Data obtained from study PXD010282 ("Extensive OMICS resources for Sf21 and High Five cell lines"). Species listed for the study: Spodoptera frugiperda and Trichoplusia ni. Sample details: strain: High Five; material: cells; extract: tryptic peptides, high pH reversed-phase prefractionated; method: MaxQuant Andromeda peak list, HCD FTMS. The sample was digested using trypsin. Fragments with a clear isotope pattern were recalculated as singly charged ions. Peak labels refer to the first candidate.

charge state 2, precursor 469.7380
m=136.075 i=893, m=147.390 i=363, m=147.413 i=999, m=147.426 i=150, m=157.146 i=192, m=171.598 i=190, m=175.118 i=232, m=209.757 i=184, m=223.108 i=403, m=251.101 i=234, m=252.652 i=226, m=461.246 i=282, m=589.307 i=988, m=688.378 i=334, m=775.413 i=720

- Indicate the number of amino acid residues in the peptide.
  The peptide has 8 residues.

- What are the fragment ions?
  * 175.118 = y1
* 461.246 = y4
* 589.307 = y5
* 688.378 = y6
* 775.413 = y7
* 251.101 = b2
* 223.108 = a2
* 136.075 = immonium Y

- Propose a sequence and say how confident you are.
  {"YSVQSAQR": "99%"}

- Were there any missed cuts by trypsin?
  Count: 0.